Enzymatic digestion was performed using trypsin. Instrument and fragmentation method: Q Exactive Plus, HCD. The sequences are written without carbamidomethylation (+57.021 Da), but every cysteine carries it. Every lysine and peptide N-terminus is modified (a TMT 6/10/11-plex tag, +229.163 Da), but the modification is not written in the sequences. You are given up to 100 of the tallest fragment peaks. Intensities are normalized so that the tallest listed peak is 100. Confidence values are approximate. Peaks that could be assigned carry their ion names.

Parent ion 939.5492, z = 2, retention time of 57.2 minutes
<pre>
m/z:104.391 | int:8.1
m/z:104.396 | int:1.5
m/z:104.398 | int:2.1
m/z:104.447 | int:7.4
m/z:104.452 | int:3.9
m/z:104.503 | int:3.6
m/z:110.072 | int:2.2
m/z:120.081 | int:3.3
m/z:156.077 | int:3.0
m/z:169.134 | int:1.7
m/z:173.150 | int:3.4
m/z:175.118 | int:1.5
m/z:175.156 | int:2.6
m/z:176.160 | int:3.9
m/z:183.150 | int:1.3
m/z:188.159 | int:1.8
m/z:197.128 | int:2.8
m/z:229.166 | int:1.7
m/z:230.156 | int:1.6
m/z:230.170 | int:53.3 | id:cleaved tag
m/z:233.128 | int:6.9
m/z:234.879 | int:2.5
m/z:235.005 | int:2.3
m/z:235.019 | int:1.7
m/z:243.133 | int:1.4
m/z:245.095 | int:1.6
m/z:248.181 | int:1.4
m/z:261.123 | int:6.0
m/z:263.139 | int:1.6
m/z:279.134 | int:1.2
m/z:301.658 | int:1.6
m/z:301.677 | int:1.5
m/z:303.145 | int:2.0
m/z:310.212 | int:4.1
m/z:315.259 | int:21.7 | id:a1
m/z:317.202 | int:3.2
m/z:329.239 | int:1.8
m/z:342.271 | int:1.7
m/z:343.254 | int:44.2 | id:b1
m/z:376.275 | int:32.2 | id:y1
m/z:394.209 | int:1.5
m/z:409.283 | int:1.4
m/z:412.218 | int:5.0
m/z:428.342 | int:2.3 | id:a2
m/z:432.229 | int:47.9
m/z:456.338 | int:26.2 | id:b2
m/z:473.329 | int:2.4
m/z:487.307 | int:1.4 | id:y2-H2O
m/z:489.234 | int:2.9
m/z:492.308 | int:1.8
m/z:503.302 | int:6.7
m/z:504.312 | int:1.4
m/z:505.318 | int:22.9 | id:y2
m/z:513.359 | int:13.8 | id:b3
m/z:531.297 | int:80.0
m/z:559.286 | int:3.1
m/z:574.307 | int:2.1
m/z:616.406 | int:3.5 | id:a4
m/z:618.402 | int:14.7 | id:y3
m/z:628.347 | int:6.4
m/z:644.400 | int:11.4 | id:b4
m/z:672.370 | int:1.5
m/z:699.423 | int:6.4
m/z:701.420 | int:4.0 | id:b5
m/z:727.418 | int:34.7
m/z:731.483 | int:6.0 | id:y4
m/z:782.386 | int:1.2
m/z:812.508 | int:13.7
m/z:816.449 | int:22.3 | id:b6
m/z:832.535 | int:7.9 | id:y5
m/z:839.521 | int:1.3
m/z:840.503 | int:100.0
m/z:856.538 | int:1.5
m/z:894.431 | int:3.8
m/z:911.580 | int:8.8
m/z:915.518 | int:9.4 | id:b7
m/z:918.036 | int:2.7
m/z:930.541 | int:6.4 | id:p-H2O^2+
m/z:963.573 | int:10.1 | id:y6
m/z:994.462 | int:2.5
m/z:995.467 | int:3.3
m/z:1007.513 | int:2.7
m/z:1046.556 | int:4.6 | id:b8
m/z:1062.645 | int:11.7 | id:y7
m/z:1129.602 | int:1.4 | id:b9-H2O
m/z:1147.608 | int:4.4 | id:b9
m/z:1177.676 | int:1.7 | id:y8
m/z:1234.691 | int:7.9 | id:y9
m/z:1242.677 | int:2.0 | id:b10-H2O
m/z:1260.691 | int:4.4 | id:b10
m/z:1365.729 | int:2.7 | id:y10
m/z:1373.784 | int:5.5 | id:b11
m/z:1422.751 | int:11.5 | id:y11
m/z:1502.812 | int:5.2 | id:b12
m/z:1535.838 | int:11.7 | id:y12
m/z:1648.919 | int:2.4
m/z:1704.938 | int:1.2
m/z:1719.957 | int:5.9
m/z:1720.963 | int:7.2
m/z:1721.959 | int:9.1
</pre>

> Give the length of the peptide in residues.
Number of residues: 13.

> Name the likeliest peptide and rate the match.
ILGMGDVMTLIEK [very high]

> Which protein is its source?
Signal recognition particle protein (ffh, A0A6P1ZKA0), residues 294 to 306.

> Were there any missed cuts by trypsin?
It has none.